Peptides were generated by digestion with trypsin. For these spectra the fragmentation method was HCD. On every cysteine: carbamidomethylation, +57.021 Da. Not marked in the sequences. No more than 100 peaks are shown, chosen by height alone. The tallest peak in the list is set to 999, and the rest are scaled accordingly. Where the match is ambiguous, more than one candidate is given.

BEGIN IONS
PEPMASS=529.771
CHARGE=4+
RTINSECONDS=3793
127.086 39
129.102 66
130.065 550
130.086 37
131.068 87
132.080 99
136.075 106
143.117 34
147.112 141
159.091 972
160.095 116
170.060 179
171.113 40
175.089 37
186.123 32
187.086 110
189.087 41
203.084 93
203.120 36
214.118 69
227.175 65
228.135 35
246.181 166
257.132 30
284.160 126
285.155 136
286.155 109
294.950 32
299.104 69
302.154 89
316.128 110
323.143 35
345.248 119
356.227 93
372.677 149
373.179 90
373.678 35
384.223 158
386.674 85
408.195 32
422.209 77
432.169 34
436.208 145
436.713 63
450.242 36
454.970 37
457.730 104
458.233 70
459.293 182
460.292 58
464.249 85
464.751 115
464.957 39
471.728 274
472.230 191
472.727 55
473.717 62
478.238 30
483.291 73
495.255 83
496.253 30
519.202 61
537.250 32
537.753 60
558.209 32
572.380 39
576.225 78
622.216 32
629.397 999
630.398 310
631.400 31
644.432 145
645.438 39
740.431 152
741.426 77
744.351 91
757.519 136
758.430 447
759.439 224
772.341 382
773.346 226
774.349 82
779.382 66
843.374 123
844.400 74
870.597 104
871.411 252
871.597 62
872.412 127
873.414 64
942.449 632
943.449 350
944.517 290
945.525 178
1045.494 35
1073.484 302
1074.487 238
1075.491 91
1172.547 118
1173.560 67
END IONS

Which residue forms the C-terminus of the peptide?
Lysine (K)

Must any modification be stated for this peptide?
Nope.

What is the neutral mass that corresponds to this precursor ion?
2115.055 Da [(m/z − 1.00728) × 4].

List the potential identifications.
- YMHSGPVVAMVWEGLNVVK (firm, 99%)

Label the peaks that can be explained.
129.102: y1-H2O
130.086: y1-NH3
136.075: imm. Y
143.117: internal-VA-CO
147.112: y1
159.091: imm. W
160.095: imm. W 13C
171.113: internal-VA
175.089: internal-AM-CO
186.123: internal-NV-CO
203.084: internal-AM
214.118: internal-NV
228.135: internal-LN
246.181: y2
285.155: internal-GLN
286.155: internal-VW
302.154: internal-VAM
316.128: internal-WE
345.248: y3
384.223: internal-GLNV
386.674: b7++
432.169: b3
436.208: b8++
436.713: b8++ 13C
459.293: y4
460.292: y4 13C
464.249: y8-NH3++
471.728: b9++
472.230: b9++ 13C
519.202: b4
537.250: b10++
558.209: b5-H2O
572.380: y5
576.225: b5
629.397: y6
630.398: y6 13C
631.400: y6 13C2
740.431: y7-H2O
744.351: b13++
758.430: y7
759.439: y7 13C
772.341: b7
773.346: b7 13C
774.349: b7 13C2
871.411: b8
872.412: b8 13C
873.414: b8 13C2
942.449: b9
943.449: b9 13C
944.517: y8
945.525: y8 13C
1045.494: a10
1073.484: b10
1074.487: b10 13C
1075.491: b10 13C2
1172.547: b11
1173.560: b11 13C